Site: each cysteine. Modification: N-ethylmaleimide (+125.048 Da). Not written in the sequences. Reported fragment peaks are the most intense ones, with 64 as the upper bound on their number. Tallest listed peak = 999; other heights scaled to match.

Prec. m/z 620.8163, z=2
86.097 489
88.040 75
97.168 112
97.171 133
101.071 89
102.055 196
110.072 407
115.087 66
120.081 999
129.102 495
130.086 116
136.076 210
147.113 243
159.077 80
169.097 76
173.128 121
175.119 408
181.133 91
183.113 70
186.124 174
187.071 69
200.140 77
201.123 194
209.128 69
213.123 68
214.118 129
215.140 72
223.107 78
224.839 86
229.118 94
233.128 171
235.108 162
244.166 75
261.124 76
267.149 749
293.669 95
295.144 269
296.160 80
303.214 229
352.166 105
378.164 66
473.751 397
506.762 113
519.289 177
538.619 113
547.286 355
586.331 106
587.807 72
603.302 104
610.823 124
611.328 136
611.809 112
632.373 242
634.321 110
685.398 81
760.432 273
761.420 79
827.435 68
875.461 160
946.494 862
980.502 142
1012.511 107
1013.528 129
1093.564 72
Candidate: FFGEQLSEKR
Match probability: 90%
Molecular formula: C56H85N15O17; Monoisotopic mass: 1239.6248 Da; Error: -5.4 ppm; Bond coverage: 8 of 9; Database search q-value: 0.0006; Source protein: Symplekin (Sym, Q8MSU4); Protein's organism: Drosophila melanogaster; Precursor neutral mass: 1239.618 Da; Order not fixed by the main ion series: S7-E8
Identified fragments: y1 +R = 175.119, y2 +K = 303.214, y4 +SE = 519.289, y5 +L = 632.373, y6 +Q = 760.432, y8 +GE = 946.494, y8++ = 473.751, y9 +F = 1093.564, y9++ = 547.286, b2 +FF = 295.144, b3 +G = 352.166, a2 = 267.149, precursor-H2O++ = 611.809, int. GE-CO = 159.077, int. LS-CO = 173.128, int. LS-H2O = 183.113, int. GE = 187.071, int. LS = 201.123, L/I immonium = 86.097, Q immonium = 101.071, E immonium = 102.055, F immonium = 120.081

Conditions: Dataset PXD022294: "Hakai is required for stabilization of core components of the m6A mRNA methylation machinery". The biological source of the sample is Drosophila melanogaster. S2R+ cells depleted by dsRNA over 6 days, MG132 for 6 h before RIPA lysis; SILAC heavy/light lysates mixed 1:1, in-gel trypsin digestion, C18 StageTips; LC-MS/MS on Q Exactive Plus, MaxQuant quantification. Sample details: strain: S2R+; material: cells; genotype: control knockdown (lacZ dsRNA). Peptides were generated by digestion with trypsin. Acquisition details: instrument Q Exactive Plus, fragmentation HCD.